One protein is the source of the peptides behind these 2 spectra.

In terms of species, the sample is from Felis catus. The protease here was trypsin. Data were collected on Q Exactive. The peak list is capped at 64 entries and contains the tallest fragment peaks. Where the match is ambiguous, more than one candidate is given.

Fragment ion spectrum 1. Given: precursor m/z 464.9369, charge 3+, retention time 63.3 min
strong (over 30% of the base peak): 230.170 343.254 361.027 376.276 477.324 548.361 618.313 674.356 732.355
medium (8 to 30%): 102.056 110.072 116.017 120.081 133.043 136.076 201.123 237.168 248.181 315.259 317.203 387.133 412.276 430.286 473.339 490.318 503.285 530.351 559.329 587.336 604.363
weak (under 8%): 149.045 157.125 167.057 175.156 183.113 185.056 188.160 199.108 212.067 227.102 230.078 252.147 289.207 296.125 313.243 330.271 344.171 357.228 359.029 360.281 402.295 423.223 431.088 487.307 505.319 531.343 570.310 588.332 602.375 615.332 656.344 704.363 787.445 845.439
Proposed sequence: [+229.1629]-IC[+57.0215]DNLATK[+229.1629], near certain, 99%
Fragment matches: imm(C(cam)) 133.04 | intact tag 230.17 | a1 315.26 | b1 343.25 | y1 376.28 | y2 477.32 | b2 503.29 | y3-18 530.35 | y3 548.36 | b3 618.31 | a4 704.36 | b4 732.36 | b5 845.44

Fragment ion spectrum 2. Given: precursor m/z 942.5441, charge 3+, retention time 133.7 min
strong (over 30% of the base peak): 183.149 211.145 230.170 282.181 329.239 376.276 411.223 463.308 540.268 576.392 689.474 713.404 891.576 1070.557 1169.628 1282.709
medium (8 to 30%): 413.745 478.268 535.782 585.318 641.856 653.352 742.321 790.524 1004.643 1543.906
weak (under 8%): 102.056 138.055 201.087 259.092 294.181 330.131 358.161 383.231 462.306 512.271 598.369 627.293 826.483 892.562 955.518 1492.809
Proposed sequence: [+229.1629]-VPTADLEDVLPLAEEITTILSK[+229.1629], near certain, 99%
Fragment matches: imm(E) 102.06 | internal LP-28 183.15 | internal AE 201.09 | internal LP 211.15 | intact tag 230.17 | internal EE 259.09 | internal PLA 282.18 | b1 329.24 | internal AEE 330.13 | internal DLE 358.16 | y1 376.28 | internal PLAE 411.22 | y2 463.31 | internal PLAEE 540.27 | y3 576.39 | b4 598.37 | internal PLAEEI 653.35 | y4 689.47 | b5 713.40 | y5 790.52 | b6 826.48 | y6 891.58 | b7 955.52 | y7 1004.64 | b8 1070.56 | b9 1169.63 | b10 1282.71 | y12 1543.91

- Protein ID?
  Vitamin D-binding protein (GC, A0ABI7XRM3).

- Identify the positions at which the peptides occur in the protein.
  VPTADLEDVLPLAEEITTILSK (243-264), ICDNLATK (285-292).

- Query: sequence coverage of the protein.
  Together they cover 30 out of 474 residues (6%).